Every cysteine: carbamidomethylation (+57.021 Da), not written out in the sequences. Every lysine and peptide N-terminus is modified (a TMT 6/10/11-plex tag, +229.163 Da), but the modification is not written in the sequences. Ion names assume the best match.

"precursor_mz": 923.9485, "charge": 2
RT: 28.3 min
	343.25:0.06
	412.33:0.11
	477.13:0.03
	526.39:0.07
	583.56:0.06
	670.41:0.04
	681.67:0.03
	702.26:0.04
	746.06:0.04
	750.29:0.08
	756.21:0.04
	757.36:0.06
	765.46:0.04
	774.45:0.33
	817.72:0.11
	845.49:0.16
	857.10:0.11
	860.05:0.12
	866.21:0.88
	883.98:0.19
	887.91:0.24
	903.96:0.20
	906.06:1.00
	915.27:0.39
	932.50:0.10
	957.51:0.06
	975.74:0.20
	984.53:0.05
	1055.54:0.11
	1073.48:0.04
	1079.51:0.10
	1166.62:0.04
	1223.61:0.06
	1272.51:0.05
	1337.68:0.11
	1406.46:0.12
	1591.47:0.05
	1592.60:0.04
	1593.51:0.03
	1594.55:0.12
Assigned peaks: 477.13 -> y4, 774.45 -> y7 +PSL, 845.49 -> y8 +A, 932.50 -> y9 +S, 1079.51 -> y10 +F, 1166.62 -> y11 +S, 1223.61 -> y12 +G, 1337.68 -> y13 +N, 343.25 -> b1 +L, 1073.48 -> b8, 757.36 -> y7-NH3, 412.33 -> b2-H3PO4, 526.39 -> b3-H3PO4, 670.41 -> b5-H3PO4, 750.29 -> b5-H2O, 984.53 -> b7-H2O, 1055.54 -> b8-H2O, 915.27 -> p-H2O++
Possible identities: {"LS(ph)NGSFSAPSLTNSR": "99%"}
Theoretical neutral mass: 1845.8825 Da; Error: -0.0 ppm; Intensity explained: 34%; Bond coverage: 9 of 14; Species: Homo sapiens; Neutral mass: 1845.882 Da

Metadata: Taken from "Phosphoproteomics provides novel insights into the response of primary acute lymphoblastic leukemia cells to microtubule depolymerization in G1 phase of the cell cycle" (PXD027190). Sample organism: Homo sapiens. The study asks which protein expression and phosphorylation changes follow microtubule depolymerization by vincristine in G1-phase primary acute lymphoblastic leukemia cells. Elutriated G1 cells were treated with vehicle or vincristine for 12 h, with or without palbociclib pretreatment to block death induction, in biological triplicate and measured by TMT-multiplexed phosphoproteomics and total proteomics. The sample: strain: ALL-5 primary acute lymphoblastic leukemia cells; material: cells (G1 phase, elutriated); health: acute lymphoblastic leukemia; medium: Iscove's Modified Dulbecco's Medium with supplements; extract: phosphopeptide enriched (TiO2 and Fe-NTA). The sample was digested using trypsin. Source instrument: Orbitrap Fusion Lumos. Expect fragment mass errors of up to 0.5 m/z.